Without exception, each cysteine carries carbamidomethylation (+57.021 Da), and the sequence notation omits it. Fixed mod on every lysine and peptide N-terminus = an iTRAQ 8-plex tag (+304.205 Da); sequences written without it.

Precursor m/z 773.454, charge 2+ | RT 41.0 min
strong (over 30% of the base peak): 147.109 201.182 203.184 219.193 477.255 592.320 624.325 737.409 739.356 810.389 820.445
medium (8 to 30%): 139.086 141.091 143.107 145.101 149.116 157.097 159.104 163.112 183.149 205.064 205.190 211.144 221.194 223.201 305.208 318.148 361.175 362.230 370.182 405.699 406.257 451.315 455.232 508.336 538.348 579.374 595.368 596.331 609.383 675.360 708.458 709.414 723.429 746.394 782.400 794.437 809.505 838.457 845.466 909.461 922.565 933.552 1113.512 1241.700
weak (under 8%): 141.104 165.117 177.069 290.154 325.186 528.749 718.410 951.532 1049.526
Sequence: GDFITIGSK
Certainty: 99%
Modified residues: only the fixed ones | Theoretical neutral mass: 1544.9024 Da | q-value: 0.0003 | Measured neutral mass: 1544.893 Da
Peak annotations:
| m/z | ion |
|---|---|
| 305.208 | tag ion |
| 362.230 | b1 |
| 451.315 | y1 |
| 477.255 | b2 |
| 538.348 | y2 |
| 595.368 | y3 |
| 596.331 | a3 |
| 624.325 | b3 |
| 708.458 | y4 |
| 709.414 | a4 |
| 737.409 | b4 |
| 809.505 | y5 |
| 820.445 | b5-H2O |
| 838.457 | b5 |
| 951.532 | b6 |
Probable second peptide in the scan: TADM[+15.9949]AVM[+15.9949]GLASPLNTGK [z=3] - y2 508.336, b3 592.320, y3 609.383, y4 723.429, b4 739.356, b5 810.389, b6 909.461, b8 1113.512

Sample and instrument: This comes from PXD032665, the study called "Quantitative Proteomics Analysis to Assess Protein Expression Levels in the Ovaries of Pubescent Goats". The sample was sourced from Capra hircus. Experimental condition: strain: Anhui white goat; material: ovary; itraq mix: prepubertal and pubertal ovaries. Proteolysis: trypsin. What were the spectra measured on? Q Exactive HF.